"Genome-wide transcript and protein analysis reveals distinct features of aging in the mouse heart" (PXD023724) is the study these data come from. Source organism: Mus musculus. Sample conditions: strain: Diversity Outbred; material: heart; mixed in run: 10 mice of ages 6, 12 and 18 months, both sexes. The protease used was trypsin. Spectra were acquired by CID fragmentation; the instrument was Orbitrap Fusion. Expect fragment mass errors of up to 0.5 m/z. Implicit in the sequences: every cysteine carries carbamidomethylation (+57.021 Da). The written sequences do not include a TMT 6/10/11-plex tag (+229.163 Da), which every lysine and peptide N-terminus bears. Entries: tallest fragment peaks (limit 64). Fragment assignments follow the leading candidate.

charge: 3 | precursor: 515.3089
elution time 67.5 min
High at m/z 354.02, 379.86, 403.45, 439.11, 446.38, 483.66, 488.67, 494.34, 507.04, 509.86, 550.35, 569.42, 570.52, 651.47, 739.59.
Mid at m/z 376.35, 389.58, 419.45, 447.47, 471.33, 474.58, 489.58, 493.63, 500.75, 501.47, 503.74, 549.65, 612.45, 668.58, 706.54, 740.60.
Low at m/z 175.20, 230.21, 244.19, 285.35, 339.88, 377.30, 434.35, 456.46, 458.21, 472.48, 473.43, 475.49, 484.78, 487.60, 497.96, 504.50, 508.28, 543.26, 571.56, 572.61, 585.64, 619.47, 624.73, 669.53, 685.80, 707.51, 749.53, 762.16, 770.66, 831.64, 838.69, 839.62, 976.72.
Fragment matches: 175.20 is y1, 668.58 is y6, 739.59 is y7, 838.69 is y8, 706.54 is b4, 354.02 is b4^2, 403.45 is b5^2, 439.11 is b6^2, 585.64 is b9^2, 685.80 is b11^2, 285.35 is y5^2 or b3^2, 488.67 is y9^2 or b7^2, 569.42 is y5 or b3, 669.53 is y6 iso1, 707.51 is b4 iso1, 740.60 is y7 iso1
Top hit: LPEHVAVPPTVR 99%
Matched intensity: 43%
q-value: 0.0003
Species: Mus musculus
Precursor neutral mass: 1542.905 Da
Residues whose order the peaks leave open: L1-H4, V7-P9, T10-V11